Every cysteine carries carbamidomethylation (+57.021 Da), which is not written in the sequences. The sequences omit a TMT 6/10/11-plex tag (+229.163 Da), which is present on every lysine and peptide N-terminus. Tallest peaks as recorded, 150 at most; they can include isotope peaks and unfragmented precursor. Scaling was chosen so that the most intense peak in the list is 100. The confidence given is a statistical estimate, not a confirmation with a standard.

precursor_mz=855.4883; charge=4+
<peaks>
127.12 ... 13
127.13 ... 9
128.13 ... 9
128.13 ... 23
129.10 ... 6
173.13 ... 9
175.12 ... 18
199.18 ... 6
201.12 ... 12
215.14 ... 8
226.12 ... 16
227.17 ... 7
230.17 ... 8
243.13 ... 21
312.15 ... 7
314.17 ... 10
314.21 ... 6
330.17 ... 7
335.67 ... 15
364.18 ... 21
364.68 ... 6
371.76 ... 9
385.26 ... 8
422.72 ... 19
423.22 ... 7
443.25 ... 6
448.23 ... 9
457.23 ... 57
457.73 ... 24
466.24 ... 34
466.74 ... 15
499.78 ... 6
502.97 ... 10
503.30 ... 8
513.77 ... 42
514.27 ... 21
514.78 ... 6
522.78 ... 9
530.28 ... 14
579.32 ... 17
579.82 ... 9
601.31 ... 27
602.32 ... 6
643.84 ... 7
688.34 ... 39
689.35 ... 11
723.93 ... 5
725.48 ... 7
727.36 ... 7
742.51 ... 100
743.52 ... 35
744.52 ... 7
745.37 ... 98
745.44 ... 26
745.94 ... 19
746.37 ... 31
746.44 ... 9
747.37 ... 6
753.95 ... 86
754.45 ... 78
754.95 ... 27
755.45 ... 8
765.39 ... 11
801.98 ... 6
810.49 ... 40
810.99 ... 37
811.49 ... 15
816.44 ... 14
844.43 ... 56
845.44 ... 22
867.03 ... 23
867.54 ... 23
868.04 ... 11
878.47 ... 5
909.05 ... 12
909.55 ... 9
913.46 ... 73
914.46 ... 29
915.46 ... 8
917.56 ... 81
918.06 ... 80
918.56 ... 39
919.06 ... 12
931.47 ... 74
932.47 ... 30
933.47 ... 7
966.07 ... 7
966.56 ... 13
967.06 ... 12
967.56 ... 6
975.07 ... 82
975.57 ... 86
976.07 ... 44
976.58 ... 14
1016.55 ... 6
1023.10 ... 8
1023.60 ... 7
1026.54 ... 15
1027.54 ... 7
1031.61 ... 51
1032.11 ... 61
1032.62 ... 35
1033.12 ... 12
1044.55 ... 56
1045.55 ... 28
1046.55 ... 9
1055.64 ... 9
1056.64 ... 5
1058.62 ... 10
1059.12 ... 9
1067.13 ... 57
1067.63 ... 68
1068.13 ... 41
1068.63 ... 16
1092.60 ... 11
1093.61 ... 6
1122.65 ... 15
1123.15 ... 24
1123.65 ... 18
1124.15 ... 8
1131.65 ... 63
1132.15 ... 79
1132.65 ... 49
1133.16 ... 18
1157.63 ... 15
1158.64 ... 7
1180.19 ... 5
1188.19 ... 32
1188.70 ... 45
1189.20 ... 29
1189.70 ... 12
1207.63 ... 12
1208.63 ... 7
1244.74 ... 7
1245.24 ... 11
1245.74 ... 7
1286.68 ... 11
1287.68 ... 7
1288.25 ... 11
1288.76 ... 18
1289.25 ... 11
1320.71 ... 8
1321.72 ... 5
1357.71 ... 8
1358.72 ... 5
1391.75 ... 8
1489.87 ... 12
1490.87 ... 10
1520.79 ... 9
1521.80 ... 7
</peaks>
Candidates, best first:
* EGNASGVSLLEALDTILPPTRPTDKPLR [99%]
PTMs: only the fixed ones; Molecular formula: C145[13C]8H258N38[15N]2O47; Mass error: +0.1 ppm; Share of listed intensity explained: 86%; Backbone bonds with an ion: 19 of 27; From protein: Elongation factor 1-alpha 2 (Eef1a2, P62631); Species: Mus musculus; Observed mass: 3417.924 Da
Identified fragments:
m/z 127.12: reporter ion
m/z 127.13: reporter ion
m/z 128.13: reporter ion
m/z 128.13: reporter ion
m/z 173.13: internal-SL-CO
m/z 175.12: y1
m/z 199.18: internal-LL-CO
m/z 201.12: internal-SL
m/z 215.14: internal-TI
m/z 227.17: internal-LL
m/z 230.17: intact tag
m/z 243.13: internal-LE
m/z 312.15: internal-LDT-H2O
m/z 314.17: internal-LEA
m/z 314.21: internal-SLL
m/z 330.17: internal-LDT
m/z 371.76: y4^2+
m/z 385.26: y3
m/z 443.25: internal-SLLE
m/z 502.97: y11^3+
m/z 503.30: y11^3+ M+1
m/z 530.28: b3
m/z 601.31: b4
m/z 602.32: b4 M+1
m/z 688.34: b5
m/z 689.35: b5 M+1
m/z 725.48: y4-NH3
m/z 727.36: b6-H2O
m/z 742.51: y4
m/z 743.52: y4 M+1
m/z 744.52: y4 M+2
m/z 745.37: b6
m/z 745.44: y11-NH3^2+
m/z 745.94: y11-NH3^2+ M+1
m/z 746.37: b6 M+1
m/z 746.44: y11-NH3^2+ M+2
m/z 747.37: b6 M+2
m/z 753.95: y11^2+
m/z 754.45: y11^2+ M+1
m/z 754.95: y11^2+ M+2
m/z 755.45: y11^2+ M+3
m/z 801.98: y12-NH3^2+
m/z 810.49: y12^2+
m/z 810.99: y12^2+ M+1
m/z 811.49: y12^2+ M+2
m/z 816.44: a7
m/z 844.43: b7
m/z 845.44: b7 M+1
m/z 867.03: y13^2+
m/z 867.54: y13^2+ M+1
m/z 868.04: y13^2+ M+2
m/z 909.05: y14-NH3^2+
m/z 909.55: y14-NH3^2+ M+1
m/z 913.46: b8-H2O
m/z 914.46: b8-H2O M+1
m/z 915.46: b8-H2O M+2
m/z 917.56: y14^2+
m/z 918.06: y14^2+ M+1
m/z 918.56: y14^2+ M+2
m/z 919.06: y14^2+ M+3
m/z 931.47: b8
m/z 932.47: b8 M+1
m/z 933.47: b8 M+2
m/z 966.07: y15-H2O^2+
m/z 966.56: y15-NH3^2+
m/z 967.06: y15-NH3^2+ M+1
m/z 967.56: y15-NH3^2+ M+2
m/z 975.07: y15^2+
m/z 975.57: y15^2+ M+1
m/z 976.07: y15^2+ M+2
m/z 976.58: y15^2+ M+3
m/z 1016.55: a9
m/z 1023.10: y16-NH3^2+
m/z 1023.60: y16-NH3^2+ M+1
m/z 1026.54: b9-H2O
m/z 1027.54: b9-H2O M+1
m/z 1031.61: y16^2+
m/z 1032.11: y16^2+ M+1
m/z 1032.62: y16^2+ M+2
m/z 1033.12: y16^2+ M+3
m/z 1044.55: b9
m/z 1045.55: b9 M+1
m/z 1046.55: b9 M+2
m/z 1055.64: y7
m/z 1056.64: y7 M+1
m/z 1058.62: y17-NH3^2+
m/z 1059.12: y17-NH3^2+ M+1
m/z 1067.13: y17^2+
m/z 1067.63: y17^2+ M+1
m/z 1068.13: y17^2+ M+2
m/z 1068.63: y17^2+ M+3
m/z 1122.65: y18-H2O^2+
m/z 1123.15: y18-NH3^2+
m/z 1123.65: y18-NH3^2+ M+1
m/z 1124.15: y18-NH3^2+ M+2
m/z 1131.65: y18^2+
m/z 1132.15: y18^2+ M+1
m/z 1132.65: y18^2+ M+2
m/z 1133.16: y18^2+ M+3
m/z 1157.63: b10
m/z 1158.64: b10 M+1
m/z 1188.19: y19^2+
m/z 1188.70: y19^2+ M+1
m/z 1189.20: y19^2+ M+2
m/z 1189.70: y19^2+ M+3
m/z 1244.74: y20^2+
m/z 1245.24: y20^2+ M+1
m/z 1245.74: y20^2+ M+2
m/z 1286.68: b11
m/z 1287.68: b11 M+1
m/z 1288.25: y21^2+
m/z 1288.76: y21^2+ M+1
m/z 1289.25: y21^2+ M+2
m/z 1357.71: b12
m/z 1358.72: b12 M+1
m/z 1489.87: y11-NH3
m/z 1490.87: y11-NH3 M+1

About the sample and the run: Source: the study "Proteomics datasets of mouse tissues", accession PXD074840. The sample material stems from Mus musculus. Sample details: strain: C57BL/6N; sex: male and female mixed in TMT set. The proteins had been digested by trypsin. Mass spectrometer: Orbitrap Exploris 240. Fragmentation method: HCD.